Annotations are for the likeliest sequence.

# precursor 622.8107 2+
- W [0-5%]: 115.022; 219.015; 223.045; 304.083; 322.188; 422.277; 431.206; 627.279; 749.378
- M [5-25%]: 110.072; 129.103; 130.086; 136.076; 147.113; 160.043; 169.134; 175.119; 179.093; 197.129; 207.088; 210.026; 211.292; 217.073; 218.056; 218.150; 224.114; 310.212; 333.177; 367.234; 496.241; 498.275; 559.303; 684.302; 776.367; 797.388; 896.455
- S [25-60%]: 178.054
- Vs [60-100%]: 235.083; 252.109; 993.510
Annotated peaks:
y(1) +K 147.113
y(2) +A 218.150
y(3) +D 333.177
y(4) +Y 496.241
y(5) +M 627.279
y(6) +G 684.302
y(7) +L 797.388
y(8) +V 896.455
y(9) +P 993.510
b(2) +NH 252.109
b(7) 749.378
y(1)-H2O 129.103
y(1)-NH3 130.086
b(2)-NH3 235.083
b(4)-NH3 431.206
a(2) 224.114
internal PV-CO 169.134
internal PV 197.129
internal PVL 310.212
internal PVLG 367.234
internal PVLGM 498.275
imm(H) 110.072
imm(Y) 136.076
Top hit: NHPVLGMYDAK
Confidence in the match: 0.99
Modifications: none | Theoretical neutral mass: 1243.6019 Da | Mass error: +3.9 ppm | Share of listed intensity explained: 74% | Bond coverage: 9 of 10 | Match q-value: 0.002 | From protein: Histone deacetylase 4 (HDAC4, P56524) | Residues: 226-236 | Observed mass: 1243.607 Da | Peptide ends: one end was not made by the enzyme

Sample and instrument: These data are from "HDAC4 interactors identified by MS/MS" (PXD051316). Sample source (organism): Homo sapiens. Sample details: strain: SK-LMS-1; material: cell lysate; genotype: HDAC4-GFP expression; treatment: HDAC4-GFP pull-down (GFP-Trap beads); extract: immunoprecipitate, in-gel trypsin digest; method: nano LC-MS/MS, Top20 data-dependent acquisition. The enzyme used for digestion was trypsin. MS/MS fragmentation: HCD.